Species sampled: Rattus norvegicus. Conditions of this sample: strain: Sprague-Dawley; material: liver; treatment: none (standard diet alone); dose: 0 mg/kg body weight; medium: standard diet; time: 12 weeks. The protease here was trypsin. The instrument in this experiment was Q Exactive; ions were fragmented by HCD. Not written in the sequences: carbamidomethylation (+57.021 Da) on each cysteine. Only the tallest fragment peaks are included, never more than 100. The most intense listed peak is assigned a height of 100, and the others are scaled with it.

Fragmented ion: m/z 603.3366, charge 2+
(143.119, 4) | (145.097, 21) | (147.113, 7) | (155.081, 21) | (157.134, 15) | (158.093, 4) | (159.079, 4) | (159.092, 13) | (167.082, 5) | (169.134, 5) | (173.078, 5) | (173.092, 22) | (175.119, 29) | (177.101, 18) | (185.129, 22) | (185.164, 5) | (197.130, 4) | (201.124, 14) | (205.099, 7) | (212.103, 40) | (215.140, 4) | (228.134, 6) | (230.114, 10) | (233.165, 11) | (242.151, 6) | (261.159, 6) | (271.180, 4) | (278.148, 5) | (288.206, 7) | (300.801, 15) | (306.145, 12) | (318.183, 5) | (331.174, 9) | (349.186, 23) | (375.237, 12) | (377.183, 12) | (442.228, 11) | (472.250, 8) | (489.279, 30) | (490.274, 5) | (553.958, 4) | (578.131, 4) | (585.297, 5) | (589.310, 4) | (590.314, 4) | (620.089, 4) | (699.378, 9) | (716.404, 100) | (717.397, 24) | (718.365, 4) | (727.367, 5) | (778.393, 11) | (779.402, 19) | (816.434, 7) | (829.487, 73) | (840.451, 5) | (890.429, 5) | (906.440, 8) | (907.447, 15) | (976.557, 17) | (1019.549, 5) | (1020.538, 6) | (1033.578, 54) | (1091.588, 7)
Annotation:
y1 +R 175.119
y2 +L 288.206
y3 +S 375.237
y4 +N 489.279
y6 +NI 716.404
y7 +I 829.487
y8 +F 976.557
y9 +G 1033.578
b2 +AT 173.092
b3 +G 230.114
b4 +F 377.183
b5 +I 490.274
b7 +NI 717.397
y1-NH3 158.093
y2-NH3 271.180
b2-H2O 155.081
b3-H2O 212.103
b5-H2O 472.250
b7-H2O 699.378
a2 145.097
a4 349.186
int GF-CO 177.101
int SL 201.124
int GF 205.099
int IN 228.134
int FI-CO 233.165
int FI 261.159
int TGF 306.145
int GFI 318.183
Top candidate: ATGFININSLR (99%)
Chemical formula: C53H88N16O16; Calculated mass: 1204.6564 Da; Precursor mass error: +1.8 ppm; Intensity explained: 70%; Organism: Rattus norvegicus